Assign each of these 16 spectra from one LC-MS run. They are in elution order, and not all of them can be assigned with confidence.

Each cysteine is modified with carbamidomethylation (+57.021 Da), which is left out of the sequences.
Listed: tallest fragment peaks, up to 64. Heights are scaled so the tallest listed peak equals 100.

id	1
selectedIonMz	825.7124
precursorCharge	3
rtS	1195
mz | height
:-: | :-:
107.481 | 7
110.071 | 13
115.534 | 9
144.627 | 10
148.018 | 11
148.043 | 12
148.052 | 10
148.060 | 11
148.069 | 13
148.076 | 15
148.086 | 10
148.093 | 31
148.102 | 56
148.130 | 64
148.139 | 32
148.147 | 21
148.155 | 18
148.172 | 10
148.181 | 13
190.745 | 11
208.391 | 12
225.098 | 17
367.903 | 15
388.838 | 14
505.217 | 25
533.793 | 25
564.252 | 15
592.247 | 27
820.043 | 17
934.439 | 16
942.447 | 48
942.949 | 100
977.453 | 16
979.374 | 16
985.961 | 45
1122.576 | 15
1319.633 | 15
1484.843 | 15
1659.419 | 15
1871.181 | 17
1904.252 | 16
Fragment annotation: y9(2+) = 533.793 | y18(2+) = 942.447 | y19(2+) +S = 985.961 | b4 = 505.217 | b5 +S = 592.247 | y19-NH3(2+) = 977.453 | a5 = 564.252 | prec-NH3(3+) = 820.043 | immonium H = 110.071 | y18(2+) M+1 = 942.949
Rank 1: [-17.0265]-QQQHSPESSSGSADVHSVSERPR, low, 60%

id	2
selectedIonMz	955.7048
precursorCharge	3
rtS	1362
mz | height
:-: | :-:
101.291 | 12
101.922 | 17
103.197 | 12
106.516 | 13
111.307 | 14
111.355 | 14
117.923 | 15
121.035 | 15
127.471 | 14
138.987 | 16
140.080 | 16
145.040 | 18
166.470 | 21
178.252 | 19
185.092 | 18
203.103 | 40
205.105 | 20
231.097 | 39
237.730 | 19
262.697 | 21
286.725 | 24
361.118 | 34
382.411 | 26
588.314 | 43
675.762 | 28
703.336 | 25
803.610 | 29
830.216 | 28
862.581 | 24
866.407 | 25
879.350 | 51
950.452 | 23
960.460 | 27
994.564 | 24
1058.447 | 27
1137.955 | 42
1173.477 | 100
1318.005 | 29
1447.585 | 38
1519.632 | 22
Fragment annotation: y5 = 588.314 | y6 +D = 703.336 | y7 +Y = 866.407 | y11 = 1447.585 | y18(2+) = 1137.955 | y19(2+) +A = 1173.477 | y21(2+) +CE = 1318.005 | b2 +TE = 231.097 | a2 = 203.103 | CEA internal = 361.118
Rank 1: TECEACNCHGKAEECYYDENVAR, fairly high, 90%

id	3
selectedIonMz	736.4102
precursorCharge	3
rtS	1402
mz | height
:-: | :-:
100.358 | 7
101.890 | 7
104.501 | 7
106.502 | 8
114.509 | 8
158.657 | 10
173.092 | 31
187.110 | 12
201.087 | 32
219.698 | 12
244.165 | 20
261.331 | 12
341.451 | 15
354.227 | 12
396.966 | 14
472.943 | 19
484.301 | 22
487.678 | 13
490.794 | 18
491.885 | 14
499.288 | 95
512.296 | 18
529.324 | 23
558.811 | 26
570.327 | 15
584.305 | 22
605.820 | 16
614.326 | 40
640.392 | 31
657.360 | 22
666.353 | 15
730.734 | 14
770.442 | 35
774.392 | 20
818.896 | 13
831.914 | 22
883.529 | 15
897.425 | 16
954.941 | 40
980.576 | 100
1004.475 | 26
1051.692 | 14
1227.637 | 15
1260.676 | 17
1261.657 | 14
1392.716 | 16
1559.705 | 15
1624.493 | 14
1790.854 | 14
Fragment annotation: y5 = 499.288 | y6 +A = 570.327 | y7 +S = 657.360 | y8 +L = 770.442 | y9 +I = 883.529 | y10 +P = 980.576 | y10(2+) = 490.794 | b5 = 512.296 | b6 +K = 640.392 | b12 = 1227.637 | b12(2+) = 614.326 | b12-NH3(2+) = 605.820 | a5 = 484.301 | prec-NH3(3+) = 730.734
Rank 1: ARGQVKPSTSSQPILSAPGPTK, fairly high, 90%

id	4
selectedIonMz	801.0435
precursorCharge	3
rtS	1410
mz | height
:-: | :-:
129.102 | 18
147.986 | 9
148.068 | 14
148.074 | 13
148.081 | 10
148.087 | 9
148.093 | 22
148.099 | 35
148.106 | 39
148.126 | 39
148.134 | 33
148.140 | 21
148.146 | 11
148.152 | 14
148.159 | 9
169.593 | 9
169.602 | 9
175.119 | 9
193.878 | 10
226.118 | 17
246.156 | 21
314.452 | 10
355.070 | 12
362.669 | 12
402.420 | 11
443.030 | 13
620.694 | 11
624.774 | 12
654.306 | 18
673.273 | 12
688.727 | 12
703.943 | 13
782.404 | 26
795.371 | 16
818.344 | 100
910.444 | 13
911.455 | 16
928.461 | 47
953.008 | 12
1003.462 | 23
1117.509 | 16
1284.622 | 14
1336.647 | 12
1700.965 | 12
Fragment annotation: y1 +R = 175.119 | y2 +A = 246.156 | y7 = 818.344 | y9 +GK = 1003.462 | y10 +N = 1117.509 | y11(2+) +M = 624.774 | b8 = 928.461 | b11 +PQM = 1284.622 | b8-H2O = 910.444 | b8-NH3 = 911.455 | prec-NH3(3+) = 795.371
Rank 1: IRLCNSPSPQMNGKPCEGEAR, fairly high, 90%

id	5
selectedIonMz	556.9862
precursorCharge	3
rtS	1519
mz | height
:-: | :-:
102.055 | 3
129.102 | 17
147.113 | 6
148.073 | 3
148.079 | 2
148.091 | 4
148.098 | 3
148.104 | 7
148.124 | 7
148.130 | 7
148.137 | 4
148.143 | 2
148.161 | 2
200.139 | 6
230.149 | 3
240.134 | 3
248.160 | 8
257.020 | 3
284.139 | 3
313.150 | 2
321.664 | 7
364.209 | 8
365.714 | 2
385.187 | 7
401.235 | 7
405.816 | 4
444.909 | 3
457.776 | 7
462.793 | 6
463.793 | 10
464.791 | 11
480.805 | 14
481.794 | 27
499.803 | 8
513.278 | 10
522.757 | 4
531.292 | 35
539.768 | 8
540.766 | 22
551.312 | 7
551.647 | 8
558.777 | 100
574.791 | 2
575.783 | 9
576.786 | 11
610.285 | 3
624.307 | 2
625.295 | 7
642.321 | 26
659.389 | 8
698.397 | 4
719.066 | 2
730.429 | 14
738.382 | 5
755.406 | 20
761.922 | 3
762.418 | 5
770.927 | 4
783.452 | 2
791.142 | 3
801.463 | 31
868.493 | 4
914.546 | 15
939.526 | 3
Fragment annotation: y1 +K = 147.113 | y2 +T = 248.160 | y4 +PW = 531.292 | y5 +K = 659.389 | y6 +A = 730.429 | y6(2+) = 365.714 | y7 +A = 801.463 | y7(2+) = 401.235 | y8 +L = 914.546 | y8(2+) = 457.776 | y13(2+) = 770.927 | b4 = 513.278 | b5 +E = 642.321 | b5(2+) = 321.664 | b6 +I = 755.406 | b7 +L = 868.493 | b8 +A = 939.526 | b13(2+) = 761.922 | y1-H2O = 129.102 | y2-H2O = 230.149 | y7-H2O = 783.452 | y13-NH3(2+) = 762.418 | b2-NH3 = 240.134 | b5-H2O = 624.307 | b5-NH3 = 625.295 | b5-NH3(2+) = 313.150 | b6-NH3 = 738.382 | prec-NH3(3+) = 551.312 | AK internal = 200.139 | PW internal = 284.139 | PWT internal = 385.187 | immonium E = 102.055 | prec-NH3(3+) M+1 = 551.647
Rank 1: KQQQEILAAKPWTK, high, 99%

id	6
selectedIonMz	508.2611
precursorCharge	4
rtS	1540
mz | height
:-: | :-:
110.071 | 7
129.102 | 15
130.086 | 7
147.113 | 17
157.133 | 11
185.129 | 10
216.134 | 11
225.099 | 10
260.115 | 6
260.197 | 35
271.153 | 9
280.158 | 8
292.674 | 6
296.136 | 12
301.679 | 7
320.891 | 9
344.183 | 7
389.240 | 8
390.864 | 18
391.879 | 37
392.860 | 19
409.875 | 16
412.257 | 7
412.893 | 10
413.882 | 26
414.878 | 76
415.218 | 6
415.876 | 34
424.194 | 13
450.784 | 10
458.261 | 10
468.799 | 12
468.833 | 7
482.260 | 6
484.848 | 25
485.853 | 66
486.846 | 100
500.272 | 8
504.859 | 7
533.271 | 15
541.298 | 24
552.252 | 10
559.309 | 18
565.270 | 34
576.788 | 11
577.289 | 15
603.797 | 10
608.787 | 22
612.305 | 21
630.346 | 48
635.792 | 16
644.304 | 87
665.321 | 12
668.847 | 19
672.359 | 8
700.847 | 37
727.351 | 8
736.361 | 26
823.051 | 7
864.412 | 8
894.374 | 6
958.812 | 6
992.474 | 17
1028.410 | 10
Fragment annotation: y1 +K = 147.113 | y2 +L = 260.197 | y3 +E = 389.240 | y5 +M[+15.9949]E = 665.321 | y6 +A = 736.361 | y7 +Q = 864.412 | y8 +Q = 992.474 | y9(2+) +H = 565.270 | y10(2+) +S = 608.787 | y11(2+) +A = 644.304 | y12(2+) +I = 700.847 | b2 +SK = 216.134 | b4 +LE = 458.261 | b5 +T = 559.309 | b5(2+) = 280.158 | b6 +A = 630.346 | y1-H2O = 129.102 | y1-NH3 = 130.086 | y4-H2O = 500.272 | y6-CH4SO = 672.359 | y7-NH3(2+) = 424.194 | y9-CH4SO(2+) = 533.271 | y10-CH4SO(2+) = 576.788 | y11-CH4SO(2+) = 612.305 | y11-NH3(2+) = 635.792 | y12-CH4SO(2+) = 668.847 | b5-H2O = 541.298 | b5-H2O(2+) = 271.153 | AI-CO internal = 157.133 | AI internal = 185.129 | SH internal = 225.099 | ASH internal = 296.136 | LET internal = 344.183 | LETA internal = 415.218 | immonium H = 110.071 | y10-CH4SO(2+) M+1 = 577.289
Rank 1: SKLETAIASHQQAM[+15.9949]EELK, high, 99%

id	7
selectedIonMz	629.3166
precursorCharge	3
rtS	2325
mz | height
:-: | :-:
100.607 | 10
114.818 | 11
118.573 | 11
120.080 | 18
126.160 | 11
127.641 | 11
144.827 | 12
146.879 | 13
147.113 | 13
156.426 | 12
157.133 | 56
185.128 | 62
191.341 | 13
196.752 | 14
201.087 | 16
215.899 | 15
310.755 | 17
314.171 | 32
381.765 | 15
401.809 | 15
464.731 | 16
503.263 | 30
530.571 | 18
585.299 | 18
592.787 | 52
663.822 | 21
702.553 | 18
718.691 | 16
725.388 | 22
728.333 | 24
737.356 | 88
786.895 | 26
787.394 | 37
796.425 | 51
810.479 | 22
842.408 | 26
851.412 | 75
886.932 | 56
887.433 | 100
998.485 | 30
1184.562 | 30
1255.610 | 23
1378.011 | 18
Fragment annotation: y1 +K = 147.113 | y4 +PVC = 503.263 | y6 +HR = 796.425 | y8 +SD = 998.485 | y9 +W = 1184.562 | y9(2+) = 592.787 | y10 +A = 1255.610 | y11(2+) +A = 663.822 | y12(2+) +F = 737.356 | y13(2+) +V = 786.895 | y14(2+) +E = 851.412 | y15(2+) +A = 886.932 | b2 +IA = 185.128 | b3 +E = 314.171 | y14-H2O(2+) = 842.408 | a2 = 157.133 | AE internal = 201.087 | immonium F = 120.080 | y13(2+) M+1 = 787.394 | y15(2+) M+1 = 887.433
Rank 1: IAEVFAAWSDHRPVCK, high, 99%

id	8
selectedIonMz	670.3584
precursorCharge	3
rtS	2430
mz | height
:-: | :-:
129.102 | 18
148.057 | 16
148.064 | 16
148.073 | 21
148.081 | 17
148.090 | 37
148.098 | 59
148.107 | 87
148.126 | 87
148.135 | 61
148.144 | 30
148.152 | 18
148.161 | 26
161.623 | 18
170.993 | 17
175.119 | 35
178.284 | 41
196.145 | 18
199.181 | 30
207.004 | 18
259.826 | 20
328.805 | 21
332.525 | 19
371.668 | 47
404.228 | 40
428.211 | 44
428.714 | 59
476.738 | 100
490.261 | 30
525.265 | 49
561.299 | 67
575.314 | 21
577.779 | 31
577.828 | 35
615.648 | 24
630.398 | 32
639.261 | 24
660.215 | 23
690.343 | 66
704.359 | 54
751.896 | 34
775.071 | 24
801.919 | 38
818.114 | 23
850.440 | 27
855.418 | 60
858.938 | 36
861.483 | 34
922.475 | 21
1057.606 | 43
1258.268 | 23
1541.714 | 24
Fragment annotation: y3 +WAK = 404.228 | y5 +II = 630.398 | y8 +SGS = 861.483 | y10 +PV = 1057.606 | y11(2+) +P = 577.828 | b6(2+) = 371.668 | b7 +L = 855.418 | b7(2+) = 428.211 | b8(2+) +P = 476.738 | b9(2+) +P = 525.265 | b13(2+) = 690.343 | y1-H2O = 129.102
Rank 1: M[+15.9949]SHVRDLPPVSGSIIWAK, fairly high, 90%

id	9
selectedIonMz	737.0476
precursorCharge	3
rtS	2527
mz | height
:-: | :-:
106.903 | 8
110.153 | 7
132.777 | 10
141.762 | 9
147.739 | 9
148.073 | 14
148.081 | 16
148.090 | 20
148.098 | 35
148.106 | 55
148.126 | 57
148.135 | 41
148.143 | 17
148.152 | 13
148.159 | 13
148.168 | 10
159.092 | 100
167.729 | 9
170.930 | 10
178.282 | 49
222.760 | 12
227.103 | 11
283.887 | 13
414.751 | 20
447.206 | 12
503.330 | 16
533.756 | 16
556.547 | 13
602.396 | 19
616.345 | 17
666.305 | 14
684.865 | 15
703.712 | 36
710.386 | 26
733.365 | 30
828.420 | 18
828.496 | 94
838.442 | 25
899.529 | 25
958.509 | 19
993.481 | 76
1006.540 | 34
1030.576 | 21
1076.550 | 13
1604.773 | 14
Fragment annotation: y4 = 503.330 | y5 +V = 602.396 | y7 +PE = 828.496 | y7(2+) = 414.751 | y8 +A = 899.529 | y9 +M = 1030.576 | b7 = 733.365 | b9 +PY = 993.481 | PYW internal = 447.206 | immonium W = 159.092
Rank 1: RSTMVGTPYWMAPEVVTRK, fairly high, 90%

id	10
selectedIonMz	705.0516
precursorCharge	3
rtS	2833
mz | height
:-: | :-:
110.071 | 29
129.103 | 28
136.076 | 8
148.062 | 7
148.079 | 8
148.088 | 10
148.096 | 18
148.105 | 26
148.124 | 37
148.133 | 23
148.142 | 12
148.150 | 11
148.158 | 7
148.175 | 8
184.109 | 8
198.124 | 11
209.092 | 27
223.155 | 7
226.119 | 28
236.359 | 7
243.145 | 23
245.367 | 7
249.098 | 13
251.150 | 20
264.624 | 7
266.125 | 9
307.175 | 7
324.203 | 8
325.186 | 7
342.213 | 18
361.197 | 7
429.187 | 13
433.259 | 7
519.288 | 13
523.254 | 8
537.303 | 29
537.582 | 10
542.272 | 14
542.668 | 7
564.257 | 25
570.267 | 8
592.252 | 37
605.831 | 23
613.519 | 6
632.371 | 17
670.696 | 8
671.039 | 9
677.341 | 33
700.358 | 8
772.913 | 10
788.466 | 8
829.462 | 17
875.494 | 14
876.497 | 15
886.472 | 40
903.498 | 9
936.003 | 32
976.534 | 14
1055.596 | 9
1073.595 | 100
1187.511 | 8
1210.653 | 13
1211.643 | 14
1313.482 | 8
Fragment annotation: y5 = 519.288 | y6 +I = 632.371 | y8 +GV = 788.466 | y9 +S = 875.494 | y10 +T = 976.534 | y11 +P = 1073.595 | y11(2+) = 537.303 | y12 +H = 1210.653 | y12(2+) = 605.831 | y17(2+) = 886.472 | y18(2+) +V = 936.003 | b2 +NK = 243.145 | b3 +V = 342.213 | b8 = 903.498 | b2-NH3 = 226.119 | b3-H2O = 324.203 | b3-NH3 = 325.186 | immonium H = 110.071 | y9 M+1 = 876.497
Rank 1: NKVDLFSVHPTSGVISLSGR, fairly high, 90%

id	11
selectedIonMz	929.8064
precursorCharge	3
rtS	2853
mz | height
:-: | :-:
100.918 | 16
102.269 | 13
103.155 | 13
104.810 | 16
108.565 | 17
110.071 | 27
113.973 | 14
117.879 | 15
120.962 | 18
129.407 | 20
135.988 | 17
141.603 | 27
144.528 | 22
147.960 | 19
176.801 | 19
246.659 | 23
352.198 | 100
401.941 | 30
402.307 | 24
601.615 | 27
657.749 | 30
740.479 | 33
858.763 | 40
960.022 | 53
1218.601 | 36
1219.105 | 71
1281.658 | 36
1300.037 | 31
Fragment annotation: y7 = 740.479 | y12 = 1281.658 | y18(2+) = 960.022 | y22(2+) = 1218.601 | b3 +TLH = 352.198 | immonium H = 110.071 | y22(2+) M+1 = 1219.105
Rank 1: TLHWDTDPSVLQLHSDSDLGRGPIK, low, 60%

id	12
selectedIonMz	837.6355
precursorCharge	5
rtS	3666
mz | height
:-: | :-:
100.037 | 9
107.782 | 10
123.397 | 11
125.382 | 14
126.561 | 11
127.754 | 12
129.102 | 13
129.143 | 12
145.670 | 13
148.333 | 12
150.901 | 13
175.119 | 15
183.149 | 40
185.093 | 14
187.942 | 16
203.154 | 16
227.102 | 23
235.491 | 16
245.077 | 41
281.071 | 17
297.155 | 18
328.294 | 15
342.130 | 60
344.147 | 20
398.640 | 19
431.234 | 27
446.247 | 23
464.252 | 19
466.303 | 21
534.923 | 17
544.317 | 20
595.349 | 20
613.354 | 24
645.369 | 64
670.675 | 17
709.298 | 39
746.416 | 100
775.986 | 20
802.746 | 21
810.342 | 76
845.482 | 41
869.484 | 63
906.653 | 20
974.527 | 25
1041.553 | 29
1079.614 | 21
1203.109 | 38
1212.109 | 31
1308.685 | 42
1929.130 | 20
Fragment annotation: y1 +R = 175.119 | y3 +QQ = 431.234 | y4 +L = 544.317 | y5 +T = 645.369 | y6 +T = 746.416 | y7 +V = 845.482 | y8 +E = 974.527 | y17(2+) = 1041.553 | y20(2+) +PED = 1212.109 | b5 = 613.354 | b10 = 1079.614 | y15-H2O(2+) = 869.484 | y20-H2O(2+) = 1203.109 | y22-NH3(2+) = 1308.685 | b4-H2O = 466.303 | b5-H2O = 595.349 | b8-H2O(2+) = 446.247 | EP internal = 227.102 | DE internal = 245.077 | PAQ internal = 297.155 | PED internal = 342.130 | VDE internal = 344.147
Rank 1: EIKIEPAQAVDEVEPLPEDYYTRPVNLTEVTTLQQR, fairly high, 90%

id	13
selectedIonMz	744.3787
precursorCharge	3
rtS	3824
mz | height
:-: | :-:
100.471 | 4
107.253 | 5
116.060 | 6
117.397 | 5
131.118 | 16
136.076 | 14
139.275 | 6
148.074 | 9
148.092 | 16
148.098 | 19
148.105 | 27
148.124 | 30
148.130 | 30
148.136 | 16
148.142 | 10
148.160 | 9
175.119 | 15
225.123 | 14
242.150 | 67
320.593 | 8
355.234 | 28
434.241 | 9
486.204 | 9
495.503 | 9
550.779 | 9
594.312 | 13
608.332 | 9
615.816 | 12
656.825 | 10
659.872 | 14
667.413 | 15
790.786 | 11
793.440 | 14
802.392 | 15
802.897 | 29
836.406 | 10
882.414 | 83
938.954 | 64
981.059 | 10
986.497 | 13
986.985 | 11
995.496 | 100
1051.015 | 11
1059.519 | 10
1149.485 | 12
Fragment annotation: y1 +R = 175.119 | y5 = 594.312 | y10(2+) = 615.816 | y13(2+) +LME = 802.392 | y14(2+) +C = 882.414 | y15(2+) +L = 938.954 | y16(2+) +L = 995.496 | y17(2+) +Q = 1059.519 | b2 +IQ = 242.150 | b3 +L = 355.234 | y16-H2O(2+) = 986.497 | y16-NH3(2+) = 986.985 | y17-NH3(2+) = 1051.015 | b2-NH3 = 225.123 | y13(2+) M+1 = 802.897
Rank 1: IQLLCLMEMTFTRPANHR, fairly high, 90%

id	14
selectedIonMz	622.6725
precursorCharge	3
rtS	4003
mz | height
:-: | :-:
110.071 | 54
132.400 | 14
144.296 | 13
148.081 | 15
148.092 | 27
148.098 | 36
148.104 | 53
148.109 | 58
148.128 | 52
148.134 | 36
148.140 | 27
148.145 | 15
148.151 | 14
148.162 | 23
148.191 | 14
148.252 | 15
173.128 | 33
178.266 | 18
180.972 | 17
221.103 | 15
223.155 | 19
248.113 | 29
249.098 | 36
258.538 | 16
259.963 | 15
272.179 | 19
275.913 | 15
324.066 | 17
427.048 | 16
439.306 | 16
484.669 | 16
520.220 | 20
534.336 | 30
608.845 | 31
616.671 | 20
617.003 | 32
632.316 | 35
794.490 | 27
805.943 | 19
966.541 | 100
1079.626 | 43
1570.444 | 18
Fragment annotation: y4 = 534.336 | y6 +FL = 794.490 | y8 +GD = 966.541 | y9 +L = 1079.626 | y10(2+) +H = 608.845 | b2-H2O = 248.113 | b2-NH3 = 249.098 | b5-NH3 = 520.220 | b6-H2O = 632.316 | prec-H2O(3+) = 616.671 | prec-NH3(3+) = 617.003 | immonium H = 110.071
Rank 1: QHAAELHLGDFLVFLR, fairly high, 90%

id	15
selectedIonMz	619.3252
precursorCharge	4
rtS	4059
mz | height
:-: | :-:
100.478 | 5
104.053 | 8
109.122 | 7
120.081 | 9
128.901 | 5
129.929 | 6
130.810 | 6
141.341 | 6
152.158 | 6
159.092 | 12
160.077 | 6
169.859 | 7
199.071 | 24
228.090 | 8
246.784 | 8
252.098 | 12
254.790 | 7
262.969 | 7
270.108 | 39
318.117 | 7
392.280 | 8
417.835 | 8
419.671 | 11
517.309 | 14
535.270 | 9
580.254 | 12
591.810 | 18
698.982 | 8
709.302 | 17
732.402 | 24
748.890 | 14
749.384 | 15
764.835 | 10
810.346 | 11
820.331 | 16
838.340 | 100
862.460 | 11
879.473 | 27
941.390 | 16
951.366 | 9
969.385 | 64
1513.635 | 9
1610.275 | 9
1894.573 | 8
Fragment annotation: y5 = 517.309 | y8 +GSA = 732.402 | y9 +F = 879.473 | b9(2+) = 535.270 | b10(2+) +L = 591.810 | b12(2+) +WQ = 748.890 | immonium F = 120.081 | immonium W = 159.092
Rank 1: KNREEDPSLLWQVFGSATGLAR, fairly high, 90%

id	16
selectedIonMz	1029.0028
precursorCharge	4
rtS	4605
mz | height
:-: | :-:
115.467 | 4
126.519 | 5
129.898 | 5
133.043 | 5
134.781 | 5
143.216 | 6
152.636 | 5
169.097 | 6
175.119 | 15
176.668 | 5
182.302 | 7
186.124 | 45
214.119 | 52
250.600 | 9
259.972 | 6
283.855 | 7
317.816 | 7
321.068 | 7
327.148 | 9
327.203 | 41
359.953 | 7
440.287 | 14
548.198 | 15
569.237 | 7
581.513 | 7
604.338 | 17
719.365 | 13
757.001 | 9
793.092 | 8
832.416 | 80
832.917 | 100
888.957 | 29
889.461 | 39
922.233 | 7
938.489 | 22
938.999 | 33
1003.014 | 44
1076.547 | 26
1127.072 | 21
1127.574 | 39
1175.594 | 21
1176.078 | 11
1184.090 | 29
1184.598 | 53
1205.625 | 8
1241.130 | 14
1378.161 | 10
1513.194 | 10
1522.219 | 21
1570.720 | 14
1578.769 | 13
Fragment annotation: y1 +R = 175.119 | y4 +CLR = 604.338 | y5 +D = 719.365 | y14(2+) = 832.416 | y15(2+) +I = 888.957 | y16(2+) +V = 938.489 | y17(2+) +E = 1003.014 | y18(2+) +F = 1076.547 | y19(2+) +T = 1127.072 | y20(2+) +N = 1184.090 | b2 +NV = 214.119 | b3 +I = 327.203 | b4 +L = 440.287 | y26-NH3(2+) = 1513.194 | a2 = 186.124 | CC internal = 321.068 | CCNL internal = 548.198 | immonium C(cam) = 133.043 | y14(2+) M+1 = 832.917 | y15(2+) M+1 = 889.461 | y16(2+) M+1 = 938.999 | y19(2+) M+1 = 1127.574 | y20(2+) M+1 = 1184.598
Rank 1: NVILTSGCIIGACCNLNTFEVIPENTVIYGADCLRR, fairly high, 90%

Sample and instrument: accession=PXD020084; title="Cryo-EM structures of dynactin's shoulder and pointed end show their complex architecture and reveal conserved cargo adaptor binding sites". The sample was obtained from Homo sapiens. Structural study of the dynactin complex combining cryo-EM with crosslinking mass spectrometry to build models of the shoulder and pointed end. Purified dynactin was crosslinked with BS3, digested, and crosslinked peptides were enriched by strong cation exchange and size exclusion chromatography fractionation before LC-MS/MS; crosslinks support subunit assignment. Purified dynactin crosslinked with BS3, acetone precipitated, reduced, alkylated, Lys-C/trypsin digested; crosslinks enriched by SCX or peptide SEC fractionation; nanoLC on 50 cm EASY-Spray column, Orbitrap Fusion Lumos data-dependent acquisition. Sample conditions: run type: fraction series; material: purified dynactin complex from brain; treatment: BS3 crosslinking; dose: 1.5 mM BS3; time: 2 hours crosslinking at 4 °C; extract: strong cation exchange crosslink enrichment; fraction: SCX fractions 20-21. Enzymatic digestion was performed using trypsin. The experiment used Orbitrap Fusion Lumos as its mass spectrometer.